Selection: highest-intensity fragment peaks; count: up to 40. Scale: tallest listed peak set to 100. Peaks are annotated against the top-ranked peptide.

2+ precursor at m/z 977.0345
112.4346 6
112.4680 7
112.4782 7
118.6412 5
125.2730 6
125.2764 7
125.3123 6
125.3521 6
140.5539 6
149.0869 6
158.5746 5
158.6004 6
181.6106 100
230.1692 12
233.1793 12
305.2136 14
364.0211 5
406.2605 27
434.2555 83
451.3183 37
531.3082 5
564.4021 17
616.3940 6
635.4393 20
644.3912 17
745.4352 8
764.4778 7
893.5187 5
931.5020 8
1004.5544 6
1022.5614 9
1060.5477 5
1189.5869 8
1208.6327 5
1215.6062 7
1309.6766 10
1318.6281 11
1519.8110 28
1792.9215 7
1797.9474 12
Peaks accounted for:
451.3183,y1 +K[TMTpro]
564.4021,y2 +L
635.4393,y3 +A
764.4778,y4 +E
893.5187,y5 +E
1022.5614,y6 +E
1208.6327,y8 +AD
1309.6766,y9 +T
1519.8110,y11 +PL
434.2555,b1 +[TMTpro]-E
531.3082,b2 +P
644.3912,b3 +L
745.4352,b4 +T
931.5020,b6 +AD
1060.5477,b7 +E
1189.5869,b8 +E
1318.6281,b9 +E
1004.5544,y6-H2O
406.2605,a1
616.3940,a3
305.2136,cleaved tag
Call: [TMTpro]-EPLTADEEEALK[TMTpro], firm
Mods: a TMTpro tag on the N-terminus and a TMTpro tag on K12; Monoisotopic mass: 1952.0599 Da; Mass error: -2.8 ppm; Matched intensity: 60%; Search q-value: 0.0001; Protein match: Bromodomain adjacent to zinc finger domain protein 1A (BAZ1A, Q9NRL2); Protein positions: 768-779; Neutral mass: 1952.054 Da; Order taken from the database: A5-D6

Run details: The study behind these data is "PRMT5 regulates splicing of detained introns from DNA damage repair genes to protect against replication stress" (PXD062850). Organism of origin: Homo sapiens. Conditions of this sample: material: Merkel cell carcinoma cells. The protein sample was treated with trypsin for digestion. Acquisition details: instrument Orbitrap Eclipse, fragmentation HCD.